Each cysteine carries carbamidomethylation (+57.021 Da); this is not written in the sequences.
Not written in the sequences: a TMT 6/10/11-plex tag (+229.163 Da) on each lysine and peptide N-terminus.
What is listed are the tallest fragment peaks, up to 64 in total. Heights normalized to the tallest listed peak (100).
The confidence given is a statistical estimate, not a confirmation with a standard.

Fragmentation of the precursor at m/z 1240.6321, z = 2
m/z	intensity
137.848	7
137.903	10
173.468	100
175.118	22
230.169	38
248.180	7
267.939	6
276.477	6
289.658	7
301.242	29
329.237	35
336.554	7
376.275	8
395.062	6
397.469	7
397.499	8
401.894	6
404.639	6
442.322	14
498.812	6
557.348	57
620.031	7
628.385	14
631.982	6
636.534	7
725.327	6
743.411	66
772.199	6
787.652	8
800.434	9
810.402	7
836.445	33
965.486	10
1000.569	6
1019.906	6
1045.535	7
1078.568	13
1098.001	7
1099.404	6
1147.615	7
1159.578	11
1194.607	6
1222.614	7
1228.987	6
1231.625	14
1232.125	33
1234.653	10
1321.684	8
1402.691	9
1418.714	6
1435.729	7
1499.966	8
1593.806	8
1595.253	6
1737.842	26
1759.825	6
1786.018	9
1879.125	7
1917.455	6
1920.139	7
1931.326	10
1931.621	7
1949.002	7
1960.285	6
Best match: VLDADGSGTNSGVLEGMQFVVR
Match probability: 99%
PTMs: only the fixed ones
Monoisotopic mass: 2479.2580 Da
Intensity explained: 56%
Bonds covered: 14 of 21
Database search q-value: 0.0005
From protein: Peptidase S8/S53 domain-containing protein (CTHT_0047840, G0SAU7)
Residues: 239-260
Observed mass: 2479.250 Da
Annotation:
175.12: y1
230.17: tag ion
301.24: a1
329.24: b1
442.32: b2
557.35: b3
628.39: b4
743.41: b5
800.43: b6
836.45: y7
965.49: y8
1045.54: b9
1078.57: y9
1159.58: b10
1231.63: prec-H2O^2+
1232.13: prec-NH3^2+
1234.65: y11
1321.68: y12
1402.69: b13
1418.71: y13-NH3
1435.73: y13
1593.81: y15
1737.84: y17

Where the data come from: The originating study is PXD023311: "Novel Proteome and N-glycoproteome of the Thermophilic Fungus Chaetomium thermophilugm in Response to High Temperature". The origin of the sample is Thermochaetoides thermophila. Sample details: strain: CGMCC 3.17990; material: mycelium; medium: CCM medium; time: 3 days growth; temperature: 30, 50 and 55 °C mixed in one TMT set; fraction: 2. Digest: trypsin. MS/MS on Q Exactive Plus, fragmentation by HCD.